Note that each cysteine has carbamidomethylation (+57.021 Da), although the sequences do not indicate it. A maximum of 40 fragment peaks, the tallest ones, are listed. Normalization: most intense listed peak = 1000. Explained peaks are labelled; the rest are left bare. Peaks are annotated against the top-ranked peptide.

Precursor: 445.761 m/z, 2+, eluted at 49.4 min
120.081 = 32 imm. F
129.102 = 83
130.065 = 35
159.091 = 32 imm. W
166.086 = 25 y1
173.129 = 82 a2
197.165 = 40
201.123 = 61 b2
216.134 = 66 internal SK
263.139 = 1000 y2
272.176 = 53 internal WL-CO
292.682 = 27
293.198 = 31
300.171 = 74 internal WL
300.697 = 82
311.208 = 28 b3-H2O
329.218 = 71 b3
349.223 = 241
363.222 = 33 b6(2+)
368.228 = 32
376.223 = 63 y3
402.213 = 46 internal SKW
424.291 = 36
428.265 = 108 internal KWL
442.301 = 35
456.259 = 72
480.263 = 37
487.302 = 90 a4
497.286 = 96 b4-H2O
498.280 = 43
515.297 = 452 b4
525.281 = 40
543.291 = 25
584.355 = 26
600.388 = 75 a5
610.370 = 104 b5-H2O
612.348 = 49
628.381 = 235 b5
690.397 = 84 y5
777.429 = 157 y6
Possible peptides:
- LSKWLPF	99%
Modified residues: none | Matched intensity: 77% | Bonds covered: 6 of 6 | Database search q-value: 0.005 | Cleavage: one end was not made by the enzyme

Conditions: MS instrument: Orbitrap Fusion ETD | fragmentation: HCD. The peptides are synthetic standards.